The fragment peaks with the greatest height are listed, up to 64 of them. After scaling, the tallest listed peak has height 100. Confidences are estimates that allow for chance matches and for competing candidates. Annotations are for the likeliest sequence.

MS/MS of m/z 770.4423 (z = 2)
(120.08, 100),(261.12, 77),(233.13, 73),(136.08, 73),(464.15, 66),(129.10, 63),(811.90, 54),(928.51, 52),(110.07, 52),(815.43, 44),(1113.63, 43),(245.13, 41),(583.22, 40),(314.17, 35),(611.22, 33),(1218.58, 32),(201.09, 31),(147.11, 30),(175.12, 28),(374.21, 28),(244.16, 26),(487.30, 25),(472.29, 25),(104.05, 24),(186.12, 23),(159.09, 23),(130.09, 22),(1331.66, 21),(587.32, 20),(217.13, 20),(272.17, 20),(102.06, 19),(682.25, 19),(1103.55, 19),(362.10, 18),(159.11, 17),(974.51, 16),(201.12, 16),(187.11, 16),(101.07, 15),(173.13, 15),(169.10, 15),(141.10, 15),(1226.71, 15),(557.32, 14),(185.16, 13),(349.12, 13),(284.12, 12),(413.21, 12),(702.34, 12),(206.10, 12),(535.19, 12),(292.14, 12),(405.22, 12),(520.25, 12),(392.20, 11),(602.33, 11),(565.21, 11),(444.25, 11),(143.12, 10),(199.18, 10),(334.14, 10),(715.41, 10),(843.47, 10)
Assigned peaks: 102.06 is a1 | 175.12 is y1 | 201.09 is b2 | 272.17 is y2 | 314.17 is b3 | 472.29 is y4 | 557.32 is y9++ | 587.32 is y5 | 702.34 is y6 | 815.43 is y7 | 928.51 is y8 | 1113.63 is y9 | 1226.71 is y10
Top candidate: EALIK[Carbamidomethyl]ILDDLSPR
Confidence: fairly confident
Close rivals: none close
Chemical formula: C68H118N18O22
Monoisotopic mass: 1538.8668 Da
Intensity explained: 21%
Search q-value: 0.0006
From protein: Inter-alpha-trypsin inhibitor heavy chain H4 (ITIH4, Q14624)
Taxon: Homo sapiens
Precursor neutral mass: 1538.870 Da
Stretches of unproven order: E1-A2, L10-S11

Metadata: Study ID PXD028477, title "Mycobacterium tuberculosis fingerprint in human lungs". Species listed for the study: Homo sapiens and Mycobacterium tuberculosis H37Rv. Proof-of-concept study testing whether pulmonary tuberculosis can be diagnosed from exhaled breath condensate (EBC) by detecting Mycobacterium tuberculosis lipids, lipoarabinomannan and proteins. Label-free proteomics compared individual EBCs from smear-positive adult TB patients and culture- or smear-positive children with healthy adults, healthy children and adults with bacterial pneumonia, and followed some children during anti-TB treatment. Recorded for this sample: material: exhaled breath condensate; extract: total protein, trypsin digest. The proteins were cleaved with trypsin. For these measurements the instrument was Q Exactive HF-X.